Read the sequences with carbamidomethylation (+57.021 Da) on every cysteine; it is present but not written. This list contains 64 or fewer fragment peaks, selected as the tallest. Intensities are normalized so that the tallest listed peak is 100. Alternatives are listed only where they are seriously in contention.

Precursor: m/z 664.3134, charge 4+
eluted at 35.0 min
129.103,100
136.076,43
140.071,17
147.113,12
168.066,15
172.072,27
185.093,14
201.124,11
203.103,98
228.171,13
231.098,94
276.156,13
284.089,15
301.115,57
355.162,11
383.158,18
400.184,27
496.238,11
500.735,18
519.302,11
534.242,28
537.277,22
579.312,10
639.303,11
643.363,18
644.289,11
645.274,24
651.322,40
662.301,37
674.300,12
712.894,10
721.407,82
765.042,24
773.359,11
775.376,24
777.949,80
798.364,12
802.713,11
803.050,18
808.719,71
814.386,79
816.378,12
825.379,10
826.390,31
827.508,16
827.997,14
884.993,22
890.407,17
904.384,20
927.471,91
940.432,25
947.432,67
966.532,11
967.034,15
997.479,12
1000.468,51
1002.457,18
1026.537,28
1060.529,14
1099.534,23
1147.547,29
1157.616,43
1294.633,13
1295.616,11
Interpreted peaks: y1 +K 147.113; y2 +E 276.156; y3++ +E 203.103; y4 +E 534.242; y5 +Q 662.301; y6 +L 775.376; y7 +D 890.407; y8 +G 947.432; y9 +I 1060.529; y10 +S 1147.547; y11 +F 1294.633; y14++ +NDK 826.390; y17++ +NEV 997.479; y20+++ +GNK 765.042; y21+++ +M 808.719; b2 +TE 231.098; b8 904.384; b17++ 940.432; y1-H2O 129.103; y5-H2O 644.289; y5-NH3 645.274; y11-NH3++ 639.303
Plausible peptides: {"TEMGNKNEVNDKFSIGDLQEEEK": "confident, 99%"}
Modifications: none
Formula: C110H176N30O44S
Calculated monoisotopic mass: 2653.2177 Da
Mass error: +2.5 ppm
Share of listed intensity explained: 42%
Backbone bonds with an ion: 16 of 22
Neutral mass: 2653.224 Da
Order taken from the database: T1-E2, G4-K6, N7-E8, N10-K12

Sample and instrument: Sample from Homo sapiens. The enzyme used for digestion was trypsin. Ion dissociation was performed by HCD.